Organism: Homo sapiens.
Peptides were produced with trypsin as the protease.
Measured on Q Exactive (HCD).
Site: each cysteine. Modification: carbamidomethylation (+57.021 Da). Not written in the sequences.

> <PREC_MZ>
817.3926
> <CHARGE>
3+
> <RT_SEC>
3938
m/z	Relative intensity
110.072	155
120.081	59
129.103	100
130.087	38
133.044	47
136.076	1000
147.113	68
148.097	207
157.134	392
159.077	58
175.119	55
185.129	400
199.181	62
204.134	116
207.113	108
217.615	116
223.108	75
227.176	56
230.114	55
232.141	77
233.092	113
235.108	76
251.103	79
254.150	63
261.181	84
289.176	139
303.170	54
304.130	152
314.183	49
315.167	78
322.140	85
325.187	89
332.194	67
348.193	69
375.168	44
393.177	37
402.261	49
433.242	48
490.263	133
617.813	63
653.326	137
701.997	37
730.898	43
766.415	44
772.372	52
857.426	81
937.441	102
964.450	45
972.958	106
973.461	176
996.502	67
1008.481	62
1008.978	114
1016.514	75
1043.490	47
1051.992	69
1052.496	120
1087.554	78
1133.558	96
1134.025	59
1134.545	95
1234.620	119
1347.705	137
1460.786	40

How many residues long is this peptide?
22 residues.

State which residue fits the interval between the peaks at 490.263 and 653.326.
Observed difference: 163.063. Matching residue: tyrosine (Y). Residue mass: 163.063.

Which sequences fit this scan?
LAYSAACGLCHLHTEIYGTQGK
Certainty: 0.99

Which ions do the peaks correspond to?
136.076 (imm. Y), 185.129 (b2), 157.134 (a2), 973.461 (y17^2 M+1), 110.072 (imm. H), 304.130 (AYS-H2O internal), 653.326 (y6), 490.263 (y5), 1052.496 (y19^2 M+1), 204.134 (y2), 1008.978 (y18^2 M+1), 233.092 (YS-H2O internal), 207.113 (AY-CO internal), 972.958 (y17^2), 937.441 (y16^2), 129.103 (y1-H2O), 1133.558 (y10), 322.140 (AYS internal), 857.426 (y15^2), 251.103 (YS internal), 315.167 (y3-NH3), 235.108 (AY internal), 223.108 (YS-CO internal), 348.193 (b3), 1051.992 (y19^2), 147.113 (y1), 332.194 (y3), 996.502 (y9), 1008.481 (y18^2), 159.077 (SA internal), 230.114 (TQ internal), 772.372 (y13^2), 314.183 (y3-H2O), 433.242 (y4), 133.044 (imm. C(cam)), 1043.490 (y19-NH3^2), 964.450 (y17-NH3^2), 766.415 (y7), 130.087 (y1-NH3), 393.177 (AYSA internal)

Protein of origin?
Bone morphogenetic protein receptor type-1A (BMPR1A, P36894), residues 334 to 355.